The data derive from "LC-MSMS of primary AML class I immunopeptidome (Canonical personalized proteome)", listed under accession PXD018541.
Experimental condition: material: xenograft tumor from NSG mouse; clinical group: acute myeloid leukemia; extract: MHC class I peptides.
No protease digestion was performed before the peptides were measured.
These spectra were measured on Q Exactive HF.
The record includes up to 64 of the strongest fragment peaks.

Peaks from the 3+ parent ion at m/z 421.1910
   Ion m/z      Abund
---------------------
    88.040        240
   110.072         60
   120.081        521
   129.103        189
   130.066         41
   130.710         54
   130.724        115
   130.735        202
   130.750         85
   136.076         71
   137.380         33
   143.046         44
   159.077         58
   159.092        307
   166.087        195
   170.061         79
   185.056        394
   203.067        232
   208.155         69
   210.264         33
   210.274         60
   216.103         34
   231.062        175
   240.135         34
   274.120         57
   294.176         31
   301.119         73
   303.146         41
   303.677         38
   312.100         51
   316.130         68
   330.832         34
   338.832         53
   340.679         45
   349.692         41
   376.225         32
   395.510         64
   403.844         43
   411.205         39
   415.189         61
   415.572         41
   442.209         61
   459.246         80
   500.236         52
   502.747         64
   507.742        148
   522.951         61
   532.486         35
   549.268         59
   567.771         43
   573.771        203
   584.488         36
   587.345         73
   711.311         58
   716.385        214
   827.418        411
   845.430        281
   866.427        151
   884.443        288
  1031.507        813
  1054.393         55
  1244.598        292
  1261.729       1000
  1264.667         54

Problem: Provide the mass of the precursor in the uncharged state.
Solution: Multiplying (m/z − 1.00728) by 3 gives a neutral mass of 1260.551 Da.

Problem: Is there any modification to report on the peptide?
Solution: No reportable modification.

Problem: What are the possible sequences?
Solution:
#1 DDWEEKRHF | 99%

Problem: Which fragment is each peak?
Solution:
- a1, 88.040
- imm H, 110.072
- imm F, 120.081
- imm W, 159.092
- y1, 166.087
- a2, 203.067
- b2, 231.062
- y4(2+), 294.176
- y2, 303.146
- int WE, 316.130
- y5-18(2+), 349.692
- prec-18(3+), 415.189
- y3, 459.246
- y7-17(2+), 507.742
- y8(2+), 573.771
- y4, 587.345
- y5, 716.385
- y6-18, 827.418
- y6, 845.430
- y7, 1031.507

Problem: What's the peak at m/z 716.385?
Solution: The ion y5 accounts for m/z 716.385: the last 5 residues (EKRHF), charge 1+.

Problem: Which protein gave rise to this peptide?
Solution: Matrin-3 (MATR3, P43243), residues 176 to 184.

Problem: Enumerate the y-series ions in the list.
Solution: y1, y2, y3, y4, y5, y6, y7 and y8.

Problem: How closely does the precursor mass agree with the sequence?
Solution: Taking 421.1914 as the calculated m/z, the error equals -0.9 ppm.